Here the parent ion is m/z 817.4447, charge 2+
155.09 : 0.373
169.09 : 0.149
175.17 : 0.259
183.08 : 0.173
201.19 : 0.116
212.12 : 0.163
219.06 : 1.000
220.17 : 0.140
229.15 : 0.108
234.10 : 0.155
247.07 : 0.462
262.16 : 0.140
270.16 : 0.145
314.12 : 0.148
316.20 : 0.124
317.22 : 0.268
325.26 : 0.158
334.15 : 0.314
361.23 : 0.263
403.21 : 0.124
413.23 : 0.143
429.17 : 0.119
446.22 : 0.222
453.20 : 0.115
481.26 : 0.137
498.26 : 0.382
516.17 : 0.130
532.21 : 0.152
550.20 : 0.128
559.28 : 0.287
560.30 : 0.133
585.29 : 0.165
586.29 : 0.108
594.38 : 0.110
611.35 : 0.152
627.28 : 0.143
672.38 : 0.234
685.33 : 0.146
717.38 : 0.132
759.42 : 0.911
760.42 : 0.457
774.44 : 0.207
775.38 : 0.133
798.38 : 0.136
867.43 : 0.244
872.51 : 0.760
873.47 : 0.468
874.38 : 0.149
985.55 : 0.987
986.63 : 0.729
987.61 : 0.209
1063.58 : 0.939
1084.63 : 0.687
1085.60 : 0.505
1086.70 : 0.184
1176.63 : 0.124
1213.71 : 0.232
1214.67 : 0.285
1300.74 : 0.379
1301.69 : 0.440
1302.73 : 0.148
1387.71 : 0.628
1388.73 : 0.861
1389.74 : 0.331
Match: M(ox)VSSEVLLSLLEAAR, near certain, 99%
Molecular formula: C70H124N18O24S | Theoretical neutral mass: 1632.8757 Da | Share of listed intensity explained: 62% | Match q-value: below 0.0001 | Order taken from the database: M1-V2
Peak identities:
  175.17 y1+
  219.06 a2+
  229.15 y2-NH3+ or b2-H2O+
  247.07 b2+
  316.20 b3-H2O+
  317.22 y3+
  334.15 b3+
  403.21 b4-H2O+
  429.17 y4-NH3+
  446.22 y4+
  532.21 b5-H2O+
  550.20 b5+
  559.28 y5+
  560.30 y5+ iso1
  672.38 y6+
  759.42 y7+
  760.42 y7+ iso1
  872.51 y8+
  873.47 y8+ iso1
  985.55 y9+
  986.63 y9+ iso1
  1084.63 y10+
  1085.60 y10+ iso1
  1213.71 y11+
  1300.74 y12+
  1387.71 y13+
  1388.73 b13+
  1389.74 b13+ iso1

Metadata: The biological material was derived from Trichodesmium erythraeum IMS101. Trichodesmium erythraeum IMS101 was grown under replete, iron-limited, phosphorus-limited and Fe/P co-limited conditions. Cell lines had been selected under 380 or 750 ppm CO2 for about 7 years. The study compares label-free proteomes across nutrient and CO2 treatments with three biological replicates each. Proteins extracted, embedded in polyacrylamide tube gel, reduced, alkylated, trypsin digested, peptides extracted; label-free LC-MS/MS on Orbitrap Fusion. Experimental condition: strain: IMS101. Digestion of the proteins employed trypsin. The instrument was Orbitrap Fusion. Fragment m/z values are accurate only to about 0.5.